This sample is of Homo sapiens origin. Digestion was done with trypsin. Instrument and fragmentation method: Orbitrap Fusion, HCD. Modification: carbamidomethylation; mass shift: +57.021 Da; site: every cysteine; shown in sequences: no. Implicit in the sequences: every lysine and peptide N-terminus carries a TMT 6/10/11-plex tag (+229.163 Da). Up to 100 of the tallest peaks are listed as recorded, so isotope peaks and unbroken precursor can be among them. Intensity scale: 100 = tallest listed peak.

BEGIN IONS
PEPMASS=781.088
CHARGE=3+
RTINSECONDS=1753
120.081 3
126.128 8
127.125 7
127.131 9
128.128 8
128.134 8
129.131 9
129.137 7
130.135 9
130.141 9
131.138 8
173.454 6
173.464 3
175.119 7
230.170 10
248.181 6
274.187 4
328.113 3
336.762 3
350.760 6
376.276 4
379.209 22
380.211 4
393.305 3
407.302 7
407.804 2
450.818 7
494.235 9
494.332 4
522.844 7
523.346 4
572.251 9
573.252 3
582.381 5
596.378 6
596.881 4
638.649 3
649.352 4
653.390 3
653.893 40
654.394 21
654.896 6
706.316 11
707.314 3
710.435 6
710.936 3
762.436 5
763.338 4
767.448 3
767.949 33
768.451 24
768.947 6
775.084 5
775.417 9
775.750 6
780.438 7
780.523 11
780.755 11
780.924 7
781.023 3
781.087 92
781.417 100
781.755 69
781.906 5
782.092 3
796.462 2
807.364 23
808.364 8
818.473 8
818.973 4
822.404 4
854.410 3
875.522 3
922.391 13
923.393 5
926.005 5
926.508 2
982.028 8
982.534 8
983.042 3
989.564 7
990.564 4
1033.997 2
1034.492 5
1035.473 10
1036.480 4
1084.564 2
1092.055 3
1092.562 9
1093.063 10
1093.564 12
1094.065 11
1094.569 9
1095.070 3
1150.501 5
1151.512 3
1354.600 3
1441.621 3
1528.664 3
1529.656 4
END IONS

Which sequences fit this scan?
KLLSSGFDIDTPDDFGR [99%]

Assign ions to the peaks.
175.119 = y1, 379.209 = y3, 494.235 = y4, 706.316 = y6, 807.364 = y7, 922.391 = y8, 1035.473 = y9, 1150.501 = y10, 1354.600 = y12, 1441.621 = y13, 1528.664 = y14, 350.760 = b2++, 407.302 = b3++, 450.818 = b4++, 494.332 = b5++, 522.844 = b6++, 596.378 = b7++, 653.893 = b8++, 710.435 = b9++, 767.949 = b10++, 818.473 = b11++, 982.028 = b14++, 775.084 = prec-H2O+++, 781.087 = prec+++, 328.113 = internal-PDD, 120.081 = Imm-F, 230.170 = intact tag, 126.128 = reporter ion, 127.125 = reporter ion, 127.131 = reporter ion, 128.128 = reporter ion, 128.134 = reporter ion, 129.131 = reporter ion, 129.137 = reporter ion, 130.135 = reporter ion, 130.141 = reporter ion, 131.138 = reporter ion, 380.211 = y3 M+1, 407.804 = b3++ M+1, 523.346 = b6++ M+1, 596.881 = b7++ M+1, 654.394 = b8++ M+1, 654.896 = b8++ M+2, 707.314 = y6 M+1, 710.936 = b9++ M+1, 768.451 = b10++ M+1, 768.947 = b10++ M+2, 775.417 = prec-H2O+++ M+1, 775.750 = prec-H2O+++ M+2, 781.417 = prec+++ M+1, 781.755 = prec+++ M+2, 782.092 = prec+++ M+3, 808.364 = y7 M+1, 818.973 = b11++ M+1, 923.393 = y8 M+1, 982.534 = b14++ M+1, 983.042 = b14++ M+2, 1036.480 = y9 M+1, 1151.512 = y10 M+1, 1529.656 = y14 M+1